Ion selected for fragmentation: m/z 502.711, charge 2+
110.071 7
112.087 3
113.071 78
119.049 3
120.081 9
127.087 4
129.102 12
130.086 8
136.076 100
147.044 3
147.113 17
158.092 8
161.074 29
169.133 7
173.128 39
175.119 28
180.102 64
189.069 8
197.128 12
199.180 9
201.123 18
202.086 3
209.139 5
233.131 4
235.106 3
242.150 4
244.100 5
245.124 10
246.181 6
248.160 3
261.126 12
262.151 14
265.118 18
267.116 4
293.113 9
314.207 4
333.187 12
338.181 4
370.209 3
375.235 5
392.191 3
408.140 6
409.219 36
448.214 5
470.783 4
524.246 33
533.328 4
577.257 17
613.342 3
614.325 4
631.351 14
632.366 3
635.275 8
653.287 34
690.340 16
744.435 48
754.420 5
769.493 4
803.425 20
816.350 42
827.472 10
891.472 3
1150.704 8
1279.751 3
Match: GMYEDFSR [0.99]
Modifications: none
Formula: C43H61N11O15S
Cleavages seen: 6 of 7
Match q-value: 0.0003
Precursor neutral mass: 1003.407 Da
Residues the ladder does not order: G1-M2
Peaks accounted for:
ion	m/z
y1	175.119
y2	262.151
y3	409.219
y4	524.246
y5	653.287
y6	816.350
b2	189.069
y1-NH3	158.092
y2-NH3	245.124
y3-NH3	392.191
y5-H2O	635.275
a2	161.074
YED internal	408.140
Imm-R-NH3	112.087
Imm-F	120.081
Imm-Y	136.076

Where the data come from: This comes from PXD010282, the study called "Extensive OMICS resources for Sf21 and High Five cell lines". Organisms in this study: Spodoptera frugiperda and Trichoplusia ni. Sample conditions: strain: Sf21; material: cells; extract: tryptic peptides, high pH reversed-phase prefractionated; method: MaxQuant Andromeda peak list, HCD FTMS. The proteins were cleaved with trypsin. Fragment peaks have been charge-reduced to 1+ wherever their charge could be determined.